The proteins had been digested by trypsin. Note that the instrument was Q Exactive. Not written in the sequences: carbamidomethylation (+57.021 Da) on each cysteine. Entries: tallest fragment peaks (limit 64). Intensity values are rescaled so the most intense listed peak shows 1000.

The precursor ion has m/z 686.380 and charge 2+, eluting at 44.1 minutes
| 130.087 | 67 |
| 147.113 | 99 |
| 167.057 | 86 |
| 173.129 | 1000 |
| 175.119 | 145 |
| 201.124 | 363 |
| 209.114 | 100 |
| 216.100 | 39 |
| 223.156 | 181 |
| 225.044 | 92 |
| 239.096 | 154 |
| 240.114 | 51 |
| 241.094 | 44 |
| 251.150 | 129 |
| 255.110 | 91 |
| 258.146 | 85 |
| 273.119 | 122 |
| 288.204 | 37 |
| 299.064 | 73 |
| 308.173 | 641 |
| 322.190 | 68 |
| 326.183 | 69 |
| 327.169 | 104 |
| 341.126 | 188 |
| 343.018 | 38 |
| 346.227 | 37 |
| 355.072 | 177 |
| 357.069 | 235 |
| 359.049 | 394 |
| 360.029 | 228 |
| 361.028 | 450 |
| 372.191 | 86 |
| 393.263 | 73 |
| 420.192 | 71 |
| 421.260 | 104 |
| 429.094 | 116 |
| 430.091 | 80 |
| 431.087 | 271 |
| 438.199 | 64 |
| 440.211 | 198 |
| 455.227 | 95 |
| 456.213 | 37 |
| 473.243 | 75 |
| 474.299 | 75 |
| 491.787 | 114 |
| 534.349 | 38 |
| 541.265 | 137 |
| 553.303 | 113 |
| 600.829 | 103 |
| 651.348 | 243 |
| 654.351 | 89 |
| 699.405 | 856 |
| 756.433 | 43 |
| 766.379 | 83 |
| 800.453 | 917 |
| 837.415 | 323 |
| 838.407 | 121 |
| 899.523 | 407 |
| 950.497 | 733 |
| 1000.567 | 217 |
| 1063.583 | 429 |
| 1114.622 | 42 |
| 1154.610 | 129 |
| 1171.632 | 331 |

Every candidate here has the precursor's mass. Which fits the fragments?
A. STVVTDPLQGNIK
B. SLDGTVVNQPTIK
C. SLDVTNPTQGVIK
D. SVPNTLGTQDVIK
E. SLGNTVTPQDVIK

Option E: SLGNTVTPQDVIK. Match counts for b and y ions: 1 for A, 3 for B, 3 for C, 2 for D and 12 for E.

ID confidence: near certain
Explained peaks:
- 173.129: a(2)
- 800.453: y(7)
- 699.405: y(6)
- 899.523: y(8)
- 201.124: b(2)
- 1171.632: y(11)
- 1000.567: y(9)
- 1154.610: y(11)-NH3
- 273.119: int GNT
- 491.787: y(9)-H2O^2
- 553.303: int PQDVI
- 327.169: int TPQ
- 147.113: y(1)
- 455.227: b(5)-H2O
- 255.110: int GNT-H2O
- 372.191: b(4)
- 258.146: b(3)
- 473.243: b(5)
- 474.299: y(4)
- 130.087: y(1)-NH3
- 1114.622: y(10)
- 216.100: int NT
- 456.213: b(5)-NH3
Likely also present: VAHIIADAIYER, 2+, precursor 685.88. Ions: y(1) 175.119, b(3) 308.173, b(4) 421.260, y(5) 651.348, y(6) 766.379, y(7) 837.415, y(8) 950.497, y(9) 1063.583